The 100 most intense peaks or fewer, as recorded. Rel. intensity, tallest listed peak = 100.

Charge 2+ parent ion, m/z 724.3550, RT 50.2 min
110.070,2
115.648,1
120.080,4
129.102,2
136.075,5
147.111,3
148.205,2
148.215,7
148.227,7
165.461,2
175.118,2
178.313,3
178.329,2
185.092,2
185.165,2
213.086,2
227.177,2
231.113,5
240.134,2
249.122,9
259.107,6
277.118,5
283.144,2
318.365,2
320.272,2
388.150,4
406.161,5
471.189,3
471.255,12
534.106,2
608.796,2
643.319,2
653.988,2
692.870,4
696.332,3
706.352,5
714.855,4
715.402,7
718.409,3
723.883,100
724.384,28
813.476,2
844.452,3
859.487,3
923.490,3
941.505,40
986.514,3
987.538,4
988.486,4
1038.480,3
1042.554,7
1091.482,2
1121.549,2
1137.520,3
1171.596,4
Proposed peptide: EFETPEGANNLVK
Probability: 99%
Modifications: none
Calculated monoisotopic mass: 1446.6991 Da
Intensity explained: 32%
Bonds covered: 6 of 12
Observed mass: 1446.695 Da
Residues the ladder does not order: E1-F2, G7-V12
Fragment ions: 941.505 y9 | 471.255 y9 2+ | 249.122 a2 | 1042.554 y10 | 715.402 y7 | 259.107 b2-H2O | 277.118 b2 | 406.161 b3 | 1171.596 y11 | 120.080 immonium F | 388.150 b3-H2O | 844.452 y8 | 147.111 y1 | 923.490 y9-H2O | 129.102 y1-H2O

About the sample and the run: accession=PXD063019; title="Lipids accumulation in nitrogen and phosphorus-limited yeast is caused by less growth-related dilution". Organisms in this study: Yarrowia lipolytica and Rhodotorula toruloides. Experimental condition: strain: IFO0880; material: cells; method: label-free data-dependent acquisition, Orbitrap Fusion Lumos. Protein digestion was performed with trypsin. Ion dissociation was performed by HCD.